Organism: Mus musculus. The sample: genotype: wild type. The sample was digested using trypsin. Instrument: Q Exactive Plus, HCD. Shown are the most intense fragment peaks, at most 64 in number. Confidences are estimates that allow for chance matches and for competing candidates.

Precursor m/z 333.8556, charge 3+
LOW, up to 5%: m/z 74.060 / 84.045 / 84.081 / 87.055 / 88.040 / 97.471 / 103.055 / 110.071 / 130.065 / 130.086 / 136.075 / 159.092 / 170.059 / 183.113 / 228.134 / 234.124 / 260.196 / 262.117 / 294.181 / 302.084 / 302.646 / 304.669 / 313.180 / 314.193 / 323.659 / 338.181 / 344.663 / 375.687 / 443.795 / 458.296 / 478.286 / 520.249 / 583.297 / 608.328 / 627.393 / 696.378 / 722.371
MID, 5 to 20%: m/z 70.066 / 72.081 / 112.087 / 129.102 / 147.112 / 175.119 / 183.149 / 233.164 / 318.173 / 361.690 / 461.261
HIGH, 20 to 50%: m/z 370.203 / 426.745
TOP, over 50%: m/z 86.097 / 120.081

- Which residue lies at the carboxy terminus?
  It is arginine (R).

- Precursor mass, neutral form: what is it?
  998.545 Da. Working: subtract the proton mass 1.00728 from the m/z, then multiply by 3.

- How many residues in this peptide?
  Number of residues: 7.

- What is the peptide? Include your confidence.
  FINFFRR - very high, 99%

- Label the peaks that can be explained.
  120.081: imm. F | 86.097: imm. L/I | 370.203: y5++ | 426.745: y6++ | 175.119: y1+ | 233.164: a2+ | 361.690: y5-NH3++ | 461.261: y3-NH3+ | 112.087: imm. R-NH3 | 313.180: y4++ | 234.124: internal NF-CO | 608.328: y4-NH3+ | 722.371: y5-NH3+ | 87.055: imm. N | 314.193: y2-NH3+ | 228.134: internal IN | 304.669: y4-NH3++ | 478.286: y3+ | 262.117: internal NF

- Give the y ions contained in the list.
  y1, y3, y4, y5 and y6.